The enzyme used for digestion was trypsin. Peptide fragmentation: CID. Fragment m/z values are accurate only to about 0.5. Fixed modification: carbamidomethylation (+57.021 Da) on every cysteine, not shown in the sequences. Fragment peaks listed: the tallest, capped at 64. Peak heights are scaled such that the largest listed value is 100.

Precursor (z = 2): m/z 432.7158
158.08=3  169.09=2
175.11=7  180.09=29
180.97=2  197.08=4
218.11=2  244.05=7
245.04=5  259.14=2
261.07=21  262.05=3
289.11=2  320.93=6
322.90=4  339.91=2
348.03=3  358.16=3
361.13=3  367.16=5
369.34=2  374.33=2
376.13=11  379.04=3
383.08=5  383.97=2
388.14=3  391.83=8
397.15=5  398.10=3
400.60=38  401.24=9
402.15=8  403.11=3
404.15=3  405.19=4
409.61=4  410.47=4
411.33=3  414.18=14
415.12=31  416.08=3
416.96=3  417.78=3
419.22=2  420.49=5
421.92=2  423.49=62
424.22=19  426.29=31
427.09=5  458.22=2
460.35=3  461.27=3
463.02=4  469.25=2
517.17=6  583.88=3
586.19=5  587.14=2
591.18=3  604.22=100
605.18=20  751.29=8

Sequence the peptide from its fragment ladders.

The precursor has m/z 432.7158 and charge 2+, which gives a neutral mass of 863.417 Da.

y series, reading in from the C-terminus, initial value water plus a proton (19.018):
y1 175.11: +156.09 = R
y2 289.11: +114.00 = N
y3 402.15: +113.04 = L/I
y4 517.17: +115.02 = D
y5 604.22: +87.05 = S
y6 751.29: +147.07 = possibly F, or M(+15.99)
What is left from the last y ion to MH+: 113.13 = L/I

Reading the b ions from the N-terminus, with a proton (1.007) as the start:
b2 261.07: +260.06 = a gap, perhaps E + M, or F + L/I, or L/I + M(+15.99), or P + Y
b3 348.03: +86.96 = S

These singly charged ions give only part of the sequence: L<gap 147.07>SDLNR. L is written for L/I.

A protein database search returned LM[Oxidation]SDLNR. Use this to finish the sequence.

147.07 Da is M[Oxidation], whose residues add up to 147.035.
Total: 863.417 Da calculated, 863.417 Da from the precursor.

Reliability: high
What each peak is: y1-NH3 at 158.08 | y1 at 175.11 | b2 at 261.07 | y2 at 289.11 | b3 at 348.03 | y6²⁺ at 376.13 | y3 at 402.15 | y3 M+1 at 403.11 | precursor-H2O²⁺ at 423.49 | y4 at 517.17 | y5-H2O at 586.19 | y5 at 604.22 | y5 M+1 at 605.18 | y6 at 751.29